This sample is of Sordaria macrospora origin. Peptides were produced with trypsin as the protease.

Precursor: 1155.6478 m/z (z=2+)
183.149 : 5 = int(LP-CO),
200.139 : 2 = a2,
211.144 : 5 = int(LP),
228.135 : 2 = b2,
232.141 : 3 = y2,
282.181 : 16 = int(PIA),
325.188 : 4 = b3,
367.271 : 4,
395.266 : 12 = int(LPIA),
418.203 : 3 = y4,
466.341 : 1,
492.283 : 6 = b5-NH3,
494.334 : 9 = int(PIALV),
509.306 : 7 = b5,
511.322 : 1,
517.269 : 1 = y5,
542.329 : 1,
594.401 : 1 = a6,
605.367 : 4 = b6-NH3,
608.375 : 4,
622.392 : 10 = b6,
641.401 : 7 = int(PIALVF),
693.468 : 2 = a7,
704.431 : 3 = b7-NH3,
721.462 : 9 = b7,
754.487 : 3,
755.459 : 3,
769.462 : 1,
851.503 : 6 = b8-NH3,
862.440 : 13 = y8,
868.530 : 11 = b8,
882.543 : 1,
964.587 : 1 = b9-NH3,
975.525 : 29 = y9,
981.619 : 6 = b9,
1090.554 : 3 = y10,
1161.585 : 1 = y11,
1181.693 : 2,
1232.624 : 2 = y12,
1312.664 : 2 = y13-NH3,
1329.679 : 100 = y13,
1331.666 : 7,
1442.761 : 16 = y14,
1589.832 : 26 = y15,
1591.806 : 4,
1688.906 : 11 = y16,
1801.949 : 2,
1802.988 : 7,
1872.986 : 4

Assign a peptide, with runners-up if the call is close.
{"NLPIALVFLPAADIPTFVGEGR": "almost certain, 99%"}

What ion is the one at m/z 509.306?
The ion b5 accounts for m/z 509.306: the first 5 residues (NLPIA), charge 1+.

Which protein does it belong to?
ATP phosphoribosyltransferase (SMACR_02770, A0A8S8ZZE3), residues 49 to 70.

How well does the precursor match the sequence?
The computed m/z is 1155.6465; the error is therefore +1.2 ppm.

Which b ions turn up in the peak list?
b2, b3, b5, b6, b7, b8 and b9.